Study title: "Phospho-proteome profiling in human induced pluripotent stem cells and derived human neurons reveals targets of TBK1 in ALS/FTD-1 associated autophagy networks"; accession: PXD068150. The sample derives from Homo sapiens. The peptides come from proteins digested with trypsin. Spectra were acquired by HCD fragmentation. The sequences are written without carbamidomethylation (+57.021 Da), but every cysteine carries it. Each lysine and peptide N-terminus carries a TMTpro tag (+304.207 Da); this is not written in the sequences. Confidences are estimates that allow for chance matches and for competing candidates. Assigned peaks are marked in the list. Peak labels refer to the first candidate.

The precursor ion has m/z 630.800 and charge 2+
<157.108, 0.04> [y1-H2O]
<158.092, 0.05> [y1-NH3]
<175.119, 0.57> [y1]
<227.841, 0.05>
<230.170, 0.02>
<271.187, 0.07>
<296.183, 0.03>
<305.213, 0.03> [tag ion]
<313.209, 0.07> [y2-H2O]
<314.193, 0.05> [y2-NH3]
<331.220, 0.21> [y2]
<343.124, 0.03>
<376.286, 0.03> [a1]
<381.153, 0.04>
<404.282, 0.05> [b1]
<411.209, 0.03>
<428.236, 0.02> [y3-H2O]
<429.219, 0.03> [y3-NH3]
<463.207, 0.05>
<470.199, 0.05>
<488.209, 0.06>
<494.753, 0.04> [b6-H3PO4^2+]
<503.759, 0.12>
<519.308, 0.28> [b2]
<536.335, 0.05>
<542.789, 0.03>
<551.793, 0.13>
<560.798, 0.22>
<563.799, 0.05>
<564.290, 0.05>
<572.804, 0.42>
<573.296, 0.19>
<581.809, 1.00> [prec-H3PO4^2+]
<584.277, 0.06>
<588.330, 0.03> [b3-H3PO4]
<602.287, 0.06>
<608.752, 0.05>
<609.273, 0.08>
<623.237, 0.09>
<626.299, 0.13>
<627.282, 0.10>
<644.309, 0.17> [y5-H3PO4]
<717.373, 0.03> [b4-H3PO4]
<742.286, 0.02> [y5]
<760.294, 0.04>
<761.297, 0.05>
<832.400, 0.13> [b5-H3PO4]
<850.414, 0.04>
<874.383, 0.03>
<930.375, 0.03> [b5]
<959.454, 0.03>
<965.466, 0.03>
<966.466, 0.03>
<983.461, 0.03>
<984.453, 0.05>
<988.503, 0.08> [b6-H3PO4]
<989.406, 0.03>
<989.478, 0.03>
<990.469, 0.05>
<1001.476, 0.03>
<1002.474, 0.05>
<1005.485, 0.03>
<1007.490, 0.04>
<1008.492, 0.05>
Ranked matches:
1. VDS[+79.9663]EDRR (almost certain, 99%)
Theoretical neutral mass: 1259.5832 Da
Bonds covered: 4 of 6
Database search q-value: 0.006
Source protein: Ubiquitin carboxyl-terminal hydrolase 39 (USP39, Q53GS9)
Species: Homo sapiens
Order taken from the database: S3-D5